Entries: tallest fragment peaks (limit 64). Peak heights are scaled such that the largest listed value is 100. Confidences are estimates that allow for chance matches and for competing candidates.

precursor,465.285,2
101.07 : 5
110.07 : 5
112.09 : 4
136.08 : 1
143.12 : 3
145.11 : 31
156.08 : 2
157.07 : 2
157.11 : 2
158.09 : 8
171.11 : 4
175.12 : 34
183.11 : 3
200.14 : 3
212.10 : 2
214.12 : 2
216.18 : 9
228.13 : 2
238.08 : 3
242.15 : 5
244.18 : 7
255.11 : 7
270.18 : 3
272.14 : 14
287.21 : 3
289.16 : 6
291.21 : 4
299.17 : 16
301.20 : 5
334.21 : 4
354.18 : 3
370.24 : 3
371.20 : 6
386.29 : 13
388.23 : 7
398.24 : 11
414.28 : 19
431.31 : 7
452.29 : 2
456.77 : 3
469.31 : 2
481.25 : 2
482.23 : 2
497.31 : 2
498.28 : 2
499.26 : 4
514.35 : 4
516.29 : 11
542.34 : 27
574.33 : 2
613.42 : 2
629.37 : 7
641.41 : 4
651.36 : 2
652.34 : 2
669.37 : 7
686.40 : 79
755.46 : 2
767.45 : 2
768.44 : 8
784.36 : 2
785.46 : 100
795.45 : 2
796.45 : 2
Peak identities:
101.07: imm Q
112.09: imm R-NH3
143.12: internal-GL-CO
145.11: whole tag
157.11: y1-H2O
158.09: y1-NH3
171.11: internal-GL
175.12: y1
200.14: internal-QV-CO
214.12: internal-VN
216.18: a1
228.13: internal-QV
242.15: internal-LQ
244.18: b1
272.14: y2-NH3
289.16: y2
299.17: internal-GLQ
301.20: b2
371.20: y3-NH3
386.29: a3
388.23: y3
398.24: internal-GLQV
414.28: b3
456.77: precursor-NH3^2
498.28: y4-H2O
499.26: y4-NH3
514.35: a4
516.29: y4
542.34: b4
613.42: a5
629.37: y5
641.41: b5
669.37: y6-NH3
686.40: y6
755.46: b6
Proposed peptide: (itraq4)-VGLQVNR (prob. 99%)
Modifications: an iTRAQ 4-plex tag on the N-terminus | Intensity explained: 67% | Cleavages seen: 6 of 6 | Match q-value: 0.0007 | Protein's organism: Mus musculus | Neutral mass: 928.555 Da | Order not shown by the fragments: none

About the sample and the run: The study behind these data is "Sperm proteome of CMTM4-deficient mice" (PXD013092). The sample analysed here came from Mus musculus. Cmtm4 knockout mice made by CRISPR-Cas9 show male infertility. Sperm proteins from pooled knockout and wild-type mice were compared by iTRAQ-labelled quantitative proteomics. Conditions of this sample: material: sperm; itraq mix: Cmtm4 knockout and wild type. Digestion enzyme: trypsin. Instrument of acquisition: Q Exactive.